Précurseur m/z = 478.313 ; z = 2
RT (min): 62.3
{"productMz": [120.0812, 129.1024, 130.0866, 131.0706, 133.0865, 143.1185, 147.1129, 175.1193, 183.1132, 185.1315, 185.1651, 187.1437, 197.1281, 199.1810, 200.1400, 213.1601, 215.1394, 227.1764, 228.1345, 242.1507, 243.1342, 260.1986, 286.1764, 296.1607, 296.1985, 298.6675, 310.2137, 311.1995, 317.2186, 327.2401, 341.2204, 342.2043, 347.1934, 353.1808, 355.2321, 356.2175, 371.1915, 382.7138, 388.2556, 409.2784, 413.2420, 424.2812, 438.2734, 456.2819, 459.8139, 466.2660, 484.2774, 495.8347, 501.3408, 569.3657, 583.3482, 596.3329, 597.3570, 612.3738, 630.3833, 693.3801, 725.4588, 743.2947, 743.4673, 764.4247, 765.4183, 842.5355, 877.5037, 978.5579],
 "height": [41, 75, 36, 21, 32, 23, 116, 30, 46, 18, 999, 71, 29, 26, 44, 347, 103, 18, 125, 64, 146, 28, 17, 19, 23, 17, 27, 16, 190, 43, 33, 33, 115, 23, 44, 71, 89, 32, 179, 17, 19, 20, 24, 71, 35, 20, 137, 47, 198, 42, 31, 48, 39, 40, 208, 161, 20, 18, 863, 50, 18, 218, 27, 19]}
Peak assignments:
185.1651 → a(2)
743.4673 → y(7)
213.1601 → b(2)
842.5355 → y(8)
630.3833 → y(6)
501.3408 → y(5)
317.2186 → y(3)
388.2556 → y(4)
243.1342 → int. LE
147.1129 → y(1)
215.1394 → int. LE-CO
371.1915 → int. ELAG
129.1024 → y(1)-H2O
356.2175 → int. LEL
242.1507 → int. LAG
355.2321 → int. LAGI
612.3738 → y(6)-H2O
130.0866 → y(1)-NH3
342.2043 → int. VLE
260.1986 → y(2)
725.4588 → y(7)-H2O
Proposed sequence: IVLELAGIK, 99%
Modifications: none | Chemical formula: C45H82N10O12 | Monoisotopic mass: 954.6114 Da | Matched intensity: 70% | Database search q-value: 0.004 | Residues whose order the peaks leave open: none

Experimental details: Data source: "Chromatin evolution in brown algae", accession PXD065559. The digest was prepared with trypsin. Fragmentation mode: HCD.